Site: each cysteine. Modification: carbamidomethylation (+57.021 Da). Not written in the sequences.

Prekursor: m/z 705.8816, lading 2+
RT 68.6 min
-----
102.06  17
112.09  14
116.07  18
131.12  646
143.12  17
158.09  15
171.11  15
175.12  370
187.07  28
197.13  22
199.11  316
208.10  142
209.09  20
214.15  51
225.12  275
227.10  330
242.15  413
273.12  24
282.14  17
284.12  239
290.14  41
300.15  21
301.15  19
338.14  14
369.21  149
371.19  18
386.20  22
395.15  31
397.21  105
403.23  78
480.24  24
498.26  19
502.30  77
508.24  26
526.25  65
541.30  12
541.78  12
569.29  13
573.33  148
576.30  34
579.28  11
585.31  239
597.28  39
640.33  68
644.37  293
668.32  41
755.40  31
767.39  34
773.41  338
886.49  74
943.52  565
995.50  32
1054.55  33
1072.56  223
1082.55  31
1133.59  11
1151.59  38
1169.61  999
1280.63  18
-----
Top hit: LQPEGLEAAVLDR (confidence 99%)
Molecular formula: C61H103N17O21
Calculated mass: 1409.7514 Da
Precursor mass error: -2.0 ppm
Explained intensity: 82%
Bonds covered: 11 of 12
Protein's organism: Nitrospira moscoviensis
Measured neutral mass: 1409.749 Da
Fragment ions: 1169.61 (y11) | 943.52 (y9) | 242.15 (b2) | 175.12 (y1) | 773.41 (y7) | 227.10 (PE internal) | 199.11 (PE-CO internal) | 644.37 (y6) | 225.12 (b2-NH3) | 284.12 (PEG internal) | 585.31 (y11++) | 1072.56 (y10) | 573.33 (y5) | 397.21 (PEGL internal) | 403.23 (y3) | 502.30 (y4) | 886.49 (y8) | 640.33 (y12-H2O++) | 526.25 (PEGLE internal) | 214.15 (a2) | 290.14 (y2) | 597.28 (PEGLEA internal) | 1151.59 (y11-H2O) | 767.39 (b7) | 576.30 (y11-H2O++) | 1054.55 (y10-H2O) | 755.40 (y7-H2O) | 187.07 (EG internal) | 508.24 (b5-NH3) | 273.12 (y2-NH3) | 386.20 (y3-NH3) | 300.15 (EGL internal) | 209.09 (PE-H2O internal) | 371.19 (GLEA internal) | 1280.63 (y12-NH3) | 102.06 (E immonium) | 282.14 (EGL-H2O internal) | 143.12 (GL-CO internal) | 158.09 (y1-NH3) | 171.11 (GL internal) | 112.09 (R-NH3 immonium)

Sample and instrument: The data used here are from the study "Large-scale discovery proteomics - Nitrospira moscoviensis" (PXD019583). Species sampled: Nitrospira moscoviensis. The sample: run type: fraction series; strain: M-1; genome: NZ_CP011801.1; material: cells; medium: NOB mineral salts medium with nitrite; setting: membrane bioreactor, steady state; extract: soluble protein fraction, high pH reversed-phase fractionated; fraction: high pH fraction 3. Digestion protease: trypsin. For these measurements the instrument was Q Exactive.